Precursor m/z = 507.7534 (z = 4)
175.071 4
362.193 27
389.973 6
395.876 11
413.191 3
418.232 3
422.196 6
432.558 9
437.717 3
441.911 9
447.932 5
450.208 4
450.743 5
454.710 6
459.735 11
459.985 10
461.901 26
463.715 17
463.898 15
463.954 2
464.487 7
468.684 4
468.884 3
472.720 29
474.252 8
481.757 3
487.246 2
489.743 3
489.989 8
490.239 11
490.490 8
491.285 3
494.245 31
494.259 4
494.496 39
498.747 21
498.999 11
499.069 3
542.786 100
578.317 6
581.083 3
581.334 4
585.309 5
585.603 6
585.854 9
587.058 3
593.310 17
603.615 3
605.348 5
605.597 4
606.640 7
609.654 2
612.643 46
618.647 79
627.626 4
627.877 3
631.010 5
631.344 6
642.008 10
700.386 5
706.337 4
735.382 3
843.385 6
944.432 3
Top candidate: SSPKAEDGATPSPSNETPKK
ID confidence: 0.90
Elemental formula: C84H138N24O34
Error: +1.9 ppm
Matched intensity: 43%
Backbone bonds with an ion: 5 of 19
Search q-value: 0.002
Protein: Myristoylated alanine-rich C-kinase substrate (MARCKS, P29966)
Precursor neutral mass: 2026.984 Da
Residues the ladder does not order: P3-A9, P13-K20
Fragment ions: y8^2 (450.743); y9^2 (494.259); y10^2 (542.786); y10^3 (362.193); y11^2 (593.310); y11^3 (395.876); y18^3 (618.647); b2 (175.071); b9 (843.385); b9^2 (422.196); b10 (944.432); b10^2 (472.720); y14-NH3^2 (706.337); b9-H2O^2 (413.191); b10-H2O^2 (463.715)

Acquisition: Source organism: Homo sapiens. Recorded for this sample: material: CUSA fluid from tumor core; clinical group: newly diagnosed glioblastoma; extract: <10 kDa filtrate, intact peptides (FASP); pooling: pooled across patients. Digestion enzyme: none used. Spectra were acquired on LTQ Orbitrap Elite.